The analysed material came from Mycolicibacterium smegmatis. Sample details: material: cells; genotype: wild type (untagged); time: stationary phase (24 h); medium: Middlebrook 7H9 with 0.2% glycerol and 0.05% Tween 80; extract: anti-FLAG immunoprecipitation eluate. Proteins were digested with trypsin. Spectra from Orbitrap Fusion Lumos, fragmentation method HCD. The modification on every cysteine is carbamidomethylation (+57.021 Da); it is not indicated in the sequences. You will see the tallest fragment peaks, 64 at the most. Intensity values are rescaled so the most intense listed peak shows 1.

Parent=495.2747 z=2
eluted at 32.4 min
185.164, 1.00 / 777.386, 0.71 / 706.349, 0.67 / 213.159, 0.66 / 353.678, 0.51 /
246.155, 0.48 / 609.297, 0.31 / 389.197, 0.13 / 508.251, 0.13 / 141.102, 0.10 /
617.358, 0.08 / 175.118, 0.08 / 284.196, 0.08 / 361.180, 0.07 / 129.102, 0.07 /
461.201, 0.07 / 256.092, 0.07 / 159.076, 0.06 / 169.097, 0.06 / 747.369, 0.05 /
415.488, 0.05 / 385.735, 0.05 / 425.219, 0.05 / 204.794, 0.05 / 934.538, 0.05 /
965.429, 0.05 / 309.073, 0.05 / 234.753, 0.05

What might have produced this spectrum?
LVAPTFDAR - almost certain

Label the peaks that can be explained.
185.164  a2+
777.386  y7+
706.349  y6+
213.159  b2+
353.678  y6++
246.155  y2+
609.297  y5+
389.197  y7++
508.251  y4+
141.102  internal AP-CO
175.118  y1+
284.196  b3+
361.180  y3+
461.201  internal PTFD
169.097  internal AP

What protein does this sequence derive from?
Fatty acid synthase (MSMEI_4637, I7GCU8), residues 2043 to 2051.